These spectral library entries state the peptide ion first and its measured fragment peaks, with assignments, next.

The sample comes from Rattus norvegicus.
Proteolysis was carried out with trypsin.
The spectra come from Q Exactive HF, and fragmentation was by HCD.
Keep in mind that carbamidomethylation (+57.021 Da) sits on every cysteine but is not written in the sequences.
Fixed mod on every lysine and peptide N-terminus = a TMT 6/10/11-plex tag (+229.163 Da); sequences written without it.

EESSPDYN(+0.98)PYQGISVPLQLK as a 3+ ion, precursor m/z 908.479
101.072 <54> imm. Q
120.081 <47>
136.076 <91> imm. Y
175.119 <29>
183.150 <56> internal PL-CO
186.088 <34> internal QG
211.145 <34> internal PL
213.087 <28> internal PD
230.171 <119> tag ion
233.129 <86> internal PY-CO
248.181 <21>
261.124 <63> internal PY
263.139 <27>
278.150 <59>
292.129 <24> internal YQ
299.171 <24> internal QGI
304.294 <23>
339.204 <68> internal PLQ
358.230 <24>
368.193 <29>
376.151 <22> internal PDY
376.276 <272> y1
377.146 <20>
389.182 <206> internal PYQ
414.283 <101> y5^2
446.205 <85> internal PYQG
471.314 <26>
488.256 <23> b2
489.361 <138> y2
491.180 <50> internal PDYN(+0.98)
498.197 <20>
504.212 <32> internal N(+0.98)PYQ
567.745 <33>
575.287 <37> b3
584.393 <22>
617.420 <132> y3
625.275 <67>
646.327 <24>
662.322 <145> b4
679.348 <25>
730.509 <34> y4
790.339 <22>
799.349 <223>
814.388 <23>
826.558 <36>
827.557 <1000> y5
874.399 <140> b6
880.469 <28>
886.491 <35>
899.516 <23>
900.002 <35>
900.469 <22>
926.629 <81> y6
1013.660 <201> y7
1037.464 <139> b7
1126.738 <25> y8
1134.480 <63> b8-H2O
1151.504 <30>
1152.493 <623> b8
1183.776 <89>
1311.800 <20>
1412.610 <70> b10
1597.678 <21> b12
1658.882 <26>
Confidence: 99%

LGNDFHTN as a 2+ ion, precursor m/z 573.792
101.071 <144>
110.072 <1000> imm. H
112.088 <29>
120.081 <109> imm. F
133.061 <53> y1
136.076 <305>
156.077 <58>
158.093 <28>
175.119 <136>
217.084 <30> y2-NH3
230.171 <235> tag ion
234.109 <65> y2
239.114 <58> internal HT
247.108 <28>
248.181 <105>
267.111 <28>
279.097 <44>
285.134 <64> internal FH
343.257 <33> b1
345.198 <125>
353.156 <51> y3-H2O
371.172 <31> y3
376.275 <90>
404.892 <37>
430.289 <35>
443.242 <61>
457.239 <90> b6^2
458.283 <202>
484.765 <36>
498.766 <24> b7-H2O^2
500.230 <36> y4-H2O
501.329 <29>
507.765 <103> b7^2
518.242 <26> y4
529.320 <294>
537.799 <132>
540.616 <189>
540.952 <121>
541.284 <49>
542.327 <39>
546.347 <68>
556.265 <42>
564.785 <153> precursor-H2O^2
606.328 <62>
606.830 <85>
629.347 <432> b4
641.852 <37>
642.354 <57>
657.379 <165>
677.361 <52>
677.870 <89>
732.373 <27>
735.390 <70>
748.422 <56> a5
776.415 <335> b5
781.447 <26>
782.441 <29>
816.914 <58>
913.477 <26> b6
918.470 <30>
935.473 <44>
937.529 <29>
961.472 <24>
991.490 <28>
Confidence: 95%